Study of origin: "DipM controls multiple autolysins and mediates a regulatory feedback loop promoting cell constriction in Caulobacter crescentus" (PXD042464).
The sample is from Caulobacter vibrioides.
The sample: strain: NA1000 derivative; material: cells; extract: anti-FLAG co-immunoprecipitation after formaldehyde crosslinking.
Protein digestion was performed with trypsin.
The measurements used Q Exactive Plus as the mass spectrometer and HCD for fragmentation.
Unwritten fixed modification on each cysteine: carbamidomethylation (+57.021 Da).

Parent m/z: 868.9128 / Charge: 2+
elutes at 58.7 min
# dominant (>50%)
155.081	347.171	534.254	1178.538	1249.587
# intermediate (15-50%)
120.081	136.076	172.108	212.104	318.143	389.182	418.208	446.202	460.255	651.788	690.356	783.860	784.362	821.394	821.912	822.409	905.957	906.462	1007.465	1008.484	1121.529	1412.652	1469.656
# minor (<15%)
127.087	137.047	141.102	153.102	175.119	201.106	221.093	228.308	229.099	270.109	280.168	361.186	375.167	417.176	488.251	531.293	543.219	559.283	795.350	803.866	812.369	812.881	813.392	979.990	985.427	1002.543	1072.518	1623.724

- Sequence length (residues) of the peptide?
  A total of 16 residues.

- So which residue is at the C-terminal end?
  Valine (V)

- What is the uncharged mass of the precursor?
  Computed: 1735.811 Da. Method: (m/z − 1.00728) × 2.

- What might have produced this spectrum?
  IGPGYAGNWMRPGDFV
Confidence in the match: 99%
Alternatives: n/a

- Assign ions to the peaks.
  120.081 -> imm F, 127.087 -> internal GP-CO, 136.076 -> imm Y, 153.102 -> b2-H2O, 155.081 -> internal GP, 212.104 -> internal GPG, 221.093 -> internal GY, 270.109 -> internal PGD, 318.143 -> internal PGY, 375.167 -> internal GPGY, 389.182 -> internal PGYA, 417.176 -> internal PGDF, 446.202 -> internal PGYAG, 460.255 -> a5, 488.251 -> b5, 531.293 -> a6, 534.254 -> y5, 559.283 -> b6, 690.356 -> y6, 783.860 -> y14²⁺, 784.362 -> y14²⁺+i, 803.866 -> y15-NH3²⁺, 812.369 -> y15²⁺, 821.394 -> y7, 1007.465 -> y8, 1121.529 -> y9, 1178.538 -> y10, 1249.587 -> y11, 1412.652 -> y12, 1469.656 -> y13, 1623.724 -> y15

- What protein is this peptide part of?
  DegP/HtrA-family serine protease (CCNA_01341, A0A0H3C696), residues 417 to 432.

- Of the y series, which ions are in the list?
  y5, y6, y7, y8, y9, y10, y11, y12, y13, y14 and y15.

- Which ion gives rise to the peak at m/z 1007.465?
  That peak, m/z 1007.465, is y8: the last 8 residues (WMRPGDFV), charge 1+.